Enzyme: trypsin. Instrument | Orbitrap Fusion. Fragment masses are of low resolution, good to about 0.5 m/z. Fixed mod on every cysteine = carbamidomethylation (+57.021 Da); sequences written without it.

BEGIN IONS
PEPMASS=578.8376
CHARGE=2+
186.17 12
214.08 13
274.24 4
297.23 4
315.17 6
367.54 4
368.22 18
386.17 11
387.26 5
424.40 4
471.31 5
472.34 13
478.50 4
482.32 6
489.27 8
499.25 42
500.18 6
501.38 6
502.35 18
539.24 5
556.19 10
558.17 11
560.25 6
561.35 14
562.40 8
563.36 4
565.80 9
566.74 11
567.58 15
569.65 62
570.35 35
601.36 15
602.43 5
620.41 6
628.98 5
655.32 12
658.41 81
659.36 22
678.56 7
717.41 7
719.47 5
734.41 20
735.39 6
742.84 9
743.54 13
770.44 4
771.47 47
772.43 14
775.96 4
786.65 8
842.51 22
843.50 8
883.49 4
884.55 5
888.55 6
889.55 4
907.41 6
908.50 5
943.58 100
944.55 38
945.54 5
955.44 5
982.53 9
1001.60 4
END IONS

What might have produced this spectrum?
- NVTAIGVDLVR 0.99

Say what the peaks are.
* 186.17 = a2
* 214.08 = b2
* 274.24 = y2
* 297.23 = b3-H2O
* 315.17 = b3
* 368.22 = b4-H2O
* 386.17 = b4
* 387.26 = y3
* 471.31 = a5
* 472.34 = y9 2+
* 482.32 = b5-NH3
* 499.25 = b5
* 500.18 = b5 isotope
* 502.35 = y4
* 539.24 = b6-NH3
* 556.19 = b6
* 569.65 = p-H2O 2+
* 601.36 = y5
* 602.43 = y5 isotope
* 655.32 = b7
* 658.41 = y6
* 659.36 = y6 isotope
* 770.44 = b8
* 771.47 = y7
* 772.43 = y7 isotope
* 842.51 = y8
* 843.50 = y8 isotope
* 883.49 = b9
* 943.58 = y9
* 944.55 = y9 isotope
* 982.53 = b10

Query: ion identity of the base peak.
That's y9 at m/z 943.58, in other words the last 9 residues (TAIGVDLVR), charge 1+.

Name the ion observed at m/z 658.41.
At m/z 658.41 the ion is y6, which denotes the last 6 residues (GVDLVR), charge 1+.

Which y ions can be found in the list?
y2, y3, y4, y5, y6, y7, y8 and y9.